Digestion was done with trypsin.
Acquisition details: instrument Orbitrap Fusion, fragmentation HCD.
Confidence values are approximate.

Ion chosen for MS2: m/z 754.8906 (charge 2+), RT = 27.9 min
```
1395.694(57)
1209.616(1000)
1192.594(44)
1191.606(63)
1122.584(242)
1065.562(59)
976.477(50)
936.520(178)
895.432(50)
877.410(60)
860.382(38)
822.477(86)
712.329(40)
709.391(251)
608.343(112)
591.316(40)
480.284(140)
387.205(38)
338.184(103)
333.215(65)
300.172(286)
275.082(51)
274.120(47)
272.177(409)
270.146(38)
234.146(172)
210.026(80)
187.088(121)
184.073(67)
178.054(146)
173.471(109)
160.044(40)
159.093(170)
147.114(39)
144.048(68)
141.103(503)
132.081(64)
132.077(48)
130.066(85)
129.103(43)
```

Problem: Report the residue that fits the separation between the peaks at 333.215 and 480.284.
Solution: The gap comes to 147.069. The residue that fits is phenylalanine (F), residue mass 147.068.

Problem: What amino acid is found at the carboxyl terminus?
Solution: Lysine (K)

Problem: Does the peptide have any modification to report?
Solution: No, there is none to report.

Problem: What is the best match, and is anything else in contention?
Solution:
1) IWSGENLTQFVSK - very strong

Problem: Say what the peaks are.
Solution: 147.114 = y_1, 234.146 = y_2, 333.215 = y_3, 480.284 = y_4, 608.343 = y_5, 709.391 = y_6, 822.477 = y_7, 936.520 = y_8, 1065.562 = y_9, 1122.584 = y_10, 1209.616 = y_11, 1395.694 = y_12, 300.172 = b_2, 387.205 = b_3, 129.103 = y_1-H2O, 591.316 = y_5-NH3, 1191.606 = y_11-H2O, 1192.594 = y_11-NH3, 272.177 = a_2, 274.120 = internal WS, 159.093 = Imm-W

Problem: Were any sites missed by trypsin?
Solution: None present.

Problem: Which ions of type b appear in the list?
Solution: b2 and b3.

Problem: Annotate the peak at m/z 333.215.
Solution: The peak at m/z 333.215 is assigned to y_3, which represents the last 3 residues (VSK), charge 1+.

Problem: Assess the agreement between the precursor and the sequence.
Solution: Compared with the calculated m/z (754.8908), the error amounts to -0.3 ppm.